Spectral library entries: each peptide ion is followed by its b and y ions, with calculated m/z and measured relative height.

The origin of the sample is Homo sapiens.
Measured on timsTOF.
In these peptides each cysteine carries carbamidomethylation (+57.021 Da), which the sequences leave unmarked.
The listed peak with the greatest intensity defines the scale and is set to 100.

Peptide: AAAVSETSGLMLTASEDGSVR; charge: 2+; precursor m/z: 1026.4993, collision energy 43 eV
529.262 100 b6
749.342 56 y7
921.427 92 y9
1018.487 84 b11
1034.511 95 y10
1165.552 74 y11
1335.657 55 y13

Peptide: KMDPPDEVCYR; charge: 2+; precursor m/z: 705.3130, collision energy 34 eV
260.143 100 b2
338.182 60 y2
375.170 92 b3
498.213 51 y3
569.275 41 b5
597.281 84 y4
684.302 61 b6
726.324 49 y5
841.351 51 y6
938.404 73 y7
1035.456 39 y8
1072.444 34 b9
1150.483 61 y9
1235.507 61 b10
1281.524 52 y10

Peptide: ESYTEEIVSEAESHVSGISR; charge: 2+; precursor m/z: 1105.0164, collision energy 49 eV
610.235 60 b5
618.357 87 y6
739.278 99 b6
842.448 45 y8
971.490 75 y9
1042.528 49 y10
1238.542 100 b11
1258.602 39 y12
1357.671 45 y13
1470.755 71 y14

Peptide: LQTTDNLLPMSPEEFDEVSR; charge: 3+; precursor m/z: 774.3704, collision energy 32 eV
444.245 83 b4
490.262 54 y4
554.251 85 y9²⁺
559.272 67 b5
597.767 97 y10²⁺
605.289 45 y5
673.315 100 b6
711.814 57 y12²⁺
786.399 80 b7
899.483 65 b8
1107.495 33 y9
1194.527 56 y10

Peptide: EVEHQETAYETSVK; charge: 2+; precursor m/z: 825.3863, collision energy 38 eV
434.261 60 y4
495.220 73 b4
623.278 49 b5
726.367 100 y6
752.321 28 b6
797.404 91 y7
898.452 46 y8
924.406 60 b8
1027.494 41 y9
1087.469 42 b9
1155.553 38 y10
1216.512 50 b10
1292.612 39 y11
1503.660 25 b13

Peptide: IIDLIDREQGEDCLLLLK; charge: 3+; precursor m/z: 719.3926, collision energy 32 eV
227.175 50 b2
260.197 53 y2
342.202 40 b3
373.281 49 y3
380.243 39 y6²⁺
437.757 46 y7²⁺
455.286 50 b4
486.365 38 y4
568.370 26 b5
577.314 40 b10²⁺
641.836 55 b11²⁺
659.340 13 y11²⁺
699.349 31 b12²⁺
737.390 33 y12²⁺
794.904 50 y13²⁺
835.906 74 b14²⁺
839.499 27 b7
851.446 100 y14²⁺
874.507 47 y7
892.448 23 b15²⁺
907.988 41 y15²⁺
965.501 60 y16²⁺
1022.043 47 y17²⁺
1060.571 21 y9
1557.721 15 b13